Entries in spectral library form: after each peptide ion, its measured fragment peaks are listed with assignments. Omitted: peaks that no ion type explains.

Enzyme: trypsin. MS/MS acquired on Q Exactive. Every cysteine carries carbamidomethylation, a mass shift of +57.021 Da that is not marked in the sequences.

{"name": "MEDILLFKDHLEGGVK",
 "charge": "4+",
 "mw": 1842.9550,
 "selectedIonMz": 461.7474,
 "m_z": [129.103, 104.053, 1129.593, 201.124, 120.081, 854.437, 147.113, 130.086, 245.077, 982.527, 199.181, 739.411, 376.119, 360.225, 489.266, 110.072, 1242.682, 233.096, 227.066, 253.093, 229.118, 227.176, 102.055, 602.357, 836.426, 342.202, 261.090, 471.252, 276.170, 358.161, 340.151, 366.177, 217.082, 246.181, 251.151, 303.203, 556.300, 489.203, 483.258, 225.099, 678.382, 244.129, 391.196, 504.283, 528.257, 244.092, 495.219, 370.207],
 "y": [999, 823, 714, 567, 502, 385, 359, 357, 307, 303, 290, 252, 242, 231, 230, 224, 220, 175, 152, 141, 138, 130, 112, 110, 104, 100, 88, 83, 79, 79, 77, 64, 55, 55, 47, 40, 36, 33, 32, 32, 30, 27, 26, 22, 21, 19, 17, 16],
 "ion": ["y1-H2O", "imm(M)", "y10", "internal DI-CO", "imm(F)", "y8", "y1", "y1-NH3", "internal ED", "y9", "internal IL-CO", "y7", "b3", "y4", "y5", "imm(H)", "y11", "a2", "internal ED-H2O", "internal DH", "internal DI", "internal IL", "imm(E)", "y6", "y8-H2O", "internal DIL", "b2", "y5-H2O", "internal FK", "internal EDI", "internal EDI-H2O", "internal DHL", "internal ED-CO", "y2", "internal HL", "y3", "y10-H2O++", "b4", "y9-NH3++", "internal DH-CO", "y12++", "internal KD", "internal FKD", "internal LFKD", "internal FKDH", "internal EGG", "internal DHLE", "y7++"]}
Conf.: 99%

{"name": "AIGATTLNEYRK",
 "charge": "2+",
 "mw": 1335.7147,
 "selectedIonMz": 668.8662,
 "m_z": [157.134, 1152.593, 136.076, 242.150, 923.495, 822.446, 466.274, 185.128, 709.366, 129.102],
 "y": [999, 487, 349, 337, 129, 127, 110, 102, 101, 73],
 "ion": ["a2", "y10", "imm(Y)", "b3", "y7", "y6", "y3", "b2", "y5", "y1-H2O"]}
Conf.: 99%